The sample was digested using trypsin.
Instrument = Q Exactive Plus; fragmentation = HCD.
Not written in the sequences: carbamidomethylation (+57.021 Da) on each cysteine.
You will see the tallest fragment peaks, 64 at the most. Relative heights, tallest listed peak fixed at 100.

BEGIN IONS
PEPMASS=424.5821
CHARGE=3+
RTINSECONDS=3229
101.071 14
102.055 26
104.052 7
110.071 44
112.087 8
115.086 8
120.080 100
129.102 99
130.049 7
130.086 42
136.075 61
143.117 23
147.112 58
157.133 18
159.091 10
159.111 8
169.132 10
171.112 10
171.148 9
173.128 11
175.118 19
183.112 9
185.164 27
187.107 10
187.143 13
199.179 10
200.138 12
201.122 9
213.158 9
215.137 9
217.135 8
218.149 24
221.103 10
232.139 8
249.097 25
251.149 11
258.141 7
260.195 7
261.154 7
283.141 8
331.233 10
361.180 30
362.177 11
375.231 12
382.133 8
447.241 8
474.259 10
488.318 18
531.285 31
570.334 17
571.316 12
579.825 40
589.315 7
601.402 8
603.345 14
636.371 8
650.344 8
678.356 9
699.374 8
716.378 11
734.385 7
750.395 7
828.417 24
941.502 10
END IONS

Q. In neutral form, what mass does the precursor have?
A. A neutral mass of 1270.724 Da follows from (m/z − 1.00728) × 3.

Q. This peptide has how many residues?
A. Peptide length = 11 residues.

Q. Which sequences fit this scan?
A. LTRAQLEEIAK
Certainty: 99%

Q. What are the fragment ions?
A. immonium Q 101.071, immonium E 102.055, immonium R-NH3 112.087, y1-H2O 129.102, y1-NH3 130.086, y1 147.112, a2 187.143, y2-H2O 200.138, y2-NH3 201.122, b2 215.137, y2 218.149, y3 331.233, b5 570.334, y10(2+) 579.825, y5 589.315, precursor(2+) 636.371, b8 941.502